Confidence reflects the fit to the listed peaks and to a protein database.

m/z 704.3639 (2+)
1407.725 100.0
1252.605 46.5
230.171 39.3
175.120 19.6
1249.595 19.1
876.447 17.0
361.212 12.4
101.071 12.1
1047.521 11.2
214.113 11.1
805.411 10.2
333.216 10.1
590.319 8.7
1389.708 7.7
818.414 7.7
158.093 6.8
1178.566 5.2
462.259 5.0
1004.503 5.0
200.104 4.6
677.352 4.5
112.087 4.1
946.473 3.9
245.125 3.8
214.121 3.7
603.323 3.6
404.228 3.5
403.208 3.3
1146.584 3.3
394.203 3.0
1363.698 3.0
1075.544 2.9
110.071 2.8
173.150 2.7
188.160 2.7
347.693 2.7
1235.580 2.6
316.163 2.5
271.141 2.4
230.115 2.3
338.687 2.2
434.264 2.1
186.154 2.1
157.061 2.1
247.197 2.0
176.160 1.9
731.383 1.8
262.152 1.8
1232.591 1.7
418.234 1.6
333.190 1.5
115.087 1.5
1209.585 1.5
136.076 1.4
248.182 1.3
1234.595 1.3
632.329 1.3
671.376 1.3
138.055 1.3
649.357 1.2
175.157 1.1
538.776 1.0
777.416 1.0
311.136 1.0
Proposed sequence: (tmt)-MTQSQAQAASR
Reliability: 0.99
Theoretical neutral mass: 1406.7139 Da | Cleavages seen: 10 of 10 | Source protein: Chromobox protein homolog 2 (CBX2, Q14781) | Protein positions: 263-273 | Precursor neutral mass: 1406.713 Da | Order not fixed by the main ion series: none
Marked peaks:
1407.725 100.0 [parent]
1252.605 46.5 [unknown]
230.171 39.3 [intact tag]
175.120 19.6 [y1]
1249.595 19.1 [unknown]
876.447 17.0 [b6]
361.212 12.4 [b1]
101.071 12.1 [immonium Q]
1047.521 11.2 [y10]
214.113 11.1 [unknown]
805.411 10.2 [b5]
333.216 10.1 [a1]
590.319 8.7 [b3]
1389.708 7.7 [unknown]
818.414 7.7 [y8]
158.093 6.8 [y1-NH3]
1178.566 5.2 [unknown]
462.259 5.0 [b2]
1004.503 5.0 [b7]
200.104 4.6 [unknown]
677.352 4.5 [b4]
112.087 4.1 [immonium R-NH3]
946.473 3.9 [y9]
245.125 3.8 [y2-NH3]
214.121 3.7 [unknown]
603.323 3.6 [y6]
404.228 3.5 [y4]
403.208 3.3 [unknown]
1146.584 3.3 [b9]
394.203 3.0 [unknown]
1363.698 3.0 [unknown]
1075.544 2.9 [b8]
110.071 2.8 [unknown]
173.150 2.7 [unknown]
188.160 2.7 [unknown]
347.693 2.7 [unknown]
1235.580 2.6 [unknown]
316.163 2.5 [y3-NH3]
271.141 2.4 [internal-AQA]
230.115 2.3 [internal-AAS]
338.687 2.2 [unknown]
434.264 2.1 [a2]
186.154 2.1 [unknown]
157.061 2.1 [unknown]
247.197 2.0 [unknown]
176.160 1.9 [unknown]
731.383 1.8 [y7]
262.152 1.8 [y2]
1232.591 1.7 [unknown]
418.234 1.6 [unknown]
333.190 1.5 [y3]
115.087 1.5 [unknown]
1209.585 1.5 [unknown]
136.076 1.4 [unknown]
248.182 1.3 [unknown]
1234.595 1.3 [unknown]
632.329 1.3 [unknown]
671.376 1.3 [unknown]
138.055 1.3 [unknown]
649.357 1.2 [a4]
175.157 1.1 [unknown]
538.776 1.0 [unknown]
777.416 1.0 [a5]
311.136 1.0 [unknown]

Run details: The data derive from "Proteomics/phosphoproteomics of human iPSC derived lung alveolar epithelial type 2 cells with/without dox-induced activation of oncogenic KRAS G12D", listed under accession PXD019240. The origin of the sample is Homo sapiens. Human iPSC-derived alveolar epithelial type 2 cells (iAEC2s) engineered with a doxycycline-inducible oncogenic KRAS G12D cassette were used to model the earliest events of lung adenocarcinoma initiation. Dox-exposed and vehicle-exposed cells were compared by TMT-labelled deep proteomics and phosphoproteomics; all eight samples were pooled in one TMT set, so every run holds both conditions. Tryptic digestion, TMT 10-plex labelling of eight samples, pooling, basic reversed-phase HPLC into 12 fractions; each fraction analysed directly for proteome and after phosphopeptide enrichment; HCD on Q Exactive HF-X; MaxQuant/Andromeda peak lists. The enzyme used for digestion was trypsin. The experiment used Q Exactive HF-X as its mass spectrometer. Where isotope peaks gave a fragment's charge, it was converted to its singly charged m/z.